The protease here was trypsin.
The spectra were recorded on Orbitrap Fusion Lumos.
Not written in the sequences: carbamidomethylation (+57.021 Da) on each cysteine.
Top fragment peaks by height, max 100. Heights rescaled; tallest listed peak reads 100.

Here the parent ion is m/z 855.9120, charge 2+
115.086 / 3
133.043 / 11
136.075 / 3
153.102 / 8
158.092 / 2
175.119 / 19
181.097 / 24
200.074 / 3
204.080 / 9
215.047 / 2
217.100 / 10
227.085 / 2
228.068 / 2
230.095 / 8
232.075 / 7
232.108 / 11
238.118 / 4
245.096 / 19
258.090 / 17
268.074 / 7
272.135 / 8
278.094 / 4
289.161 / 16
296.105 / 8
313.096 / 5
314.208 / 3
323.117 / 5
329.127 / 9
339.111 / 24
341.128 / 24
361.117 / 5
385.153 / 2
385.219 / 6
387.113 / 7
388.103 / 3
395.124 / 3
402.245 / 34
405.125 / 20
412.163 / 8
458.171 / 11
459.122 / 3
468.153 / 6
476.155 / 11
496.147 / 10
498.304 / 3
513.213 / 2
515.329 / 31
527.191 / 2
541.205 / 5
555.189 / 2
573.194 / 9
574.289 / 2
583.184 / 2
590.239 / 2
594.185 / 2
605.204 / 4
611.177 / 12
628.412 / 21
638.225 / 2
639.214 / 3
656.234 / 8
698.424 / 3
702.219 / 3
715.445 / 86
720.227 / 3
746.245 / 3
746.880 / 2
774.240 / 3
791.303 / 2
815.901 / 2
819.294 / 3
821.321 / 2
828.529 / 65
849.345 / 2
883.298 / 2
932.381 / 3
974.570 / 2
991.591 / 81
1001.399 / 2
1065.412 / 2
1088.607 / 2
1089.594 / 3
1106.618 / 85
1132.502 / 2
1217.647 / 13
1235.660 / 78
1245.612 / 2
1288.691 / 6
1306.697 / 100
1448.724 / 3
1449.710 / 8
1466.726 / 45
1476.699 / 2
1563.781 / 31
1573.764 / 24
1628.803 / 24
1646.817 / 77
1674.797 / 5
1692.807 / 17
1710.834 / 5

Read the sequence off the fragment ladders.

The 2+ precursor at m/z 855.9120 corresponds to a neutral mass of 1709.809 Da.

Series: y; read from: C-terminus; start: water plus a proton (19.018):
y1 175.119: +156.101 = R
y2 289.161: +114.042 = N
y3 402.245: +113.084 = L/I
y4 515.329: +113.084 = L/I
y5 628.412: +113.083 = L/I
y6 715.445: +87.033 = S
y7 828.529: +113.084 = L/I
y8 991.591: +163.062 = Y
y9 1106.618: +115.027 = D
y10 1235.660: +129.042 = E
y11 1306.697: +71.037 = A
y12 1466.726: +160.029 = C(+57.02)
y13 1563.781: +97.055 = P
End of the y ladder to MH+: 147.04 = M(+15.99)

b series from the N-terminal end, starting value H+ (1.007):
b2 245.096: +244.089 = a gap consistent with D + E, or M(+15.99) + P
b3 405.125: +160.029 = C(+57.02)
b5 605.204: +200.079 = a gap consistent with A + E
b6 720.227: +115.023 = D
b7 883.298: +163.071 = Y

matched_peptide = M[Oxidation]PCAEDYLSLILNR; calculated_mass = 1709.812 Da. The mass differences alone cannot distinguish L from I.

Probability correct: 99%
Assigned peaks:
m/z 133.04: imm C(cam)
m/z 136.08: imm Y
m/z 158.09: y1-17
m/z 175.12: y1
m/z 181.10: b2-64
m/z 204.08: int. CA-28
m/z 217.10: a2
m/z 227.09: b2-18
m/z 230.10: int. PC-28
m/z 232.08: int. CA
m/z 245.10: b2
m/z 258.09: int. PC
m/z 272.14: y2-17
m/z 289.16: y2
m/z 314.21: int. LSL
m/z 329.13: int. PCA
m/z 341.13: b3-64
m/z 361.12: int. CAE
m/z 385.22: y3-17
m/z 387.11: b3-18
m/z 402.25: y3
m/z 405.13: b3
m/z 412.16: b4-64
m/z 458.17: int. PCAE
m/z 498.30: y4-17
m/z 515.33: y4
m/z 541.21: b5-64
m/z 573.19: int. PCAED
m/z 605.20: b5
m/z 628.41: y5
m/z 656.23: b6-64
m/z 698.42: y6-17
m/z 702.22: b6-18
m/z 715.45: y6
m/z 720.23: b6
m/z 819.29: b7-64
m/z 828.53: y7
m/z 883.30: b7
m/z 932.38: b8-64
m/z 974.57: y8-17
m/z 991.59: y8
m/z 1088.61: y9-18
m/z 1089.59: y9-17
m/z 1106.62: y9
m/z 1132.50: b10-64
m/z 1217.65: y10-18
m/z 1235.66: y10
m/z 1288.69: y11-18
m/z 1306.70: y11
m/z 1448.72: y12-18
m/z 1449.71: y12-17
m/z 1466.73: y12
m/z 1563.78: y13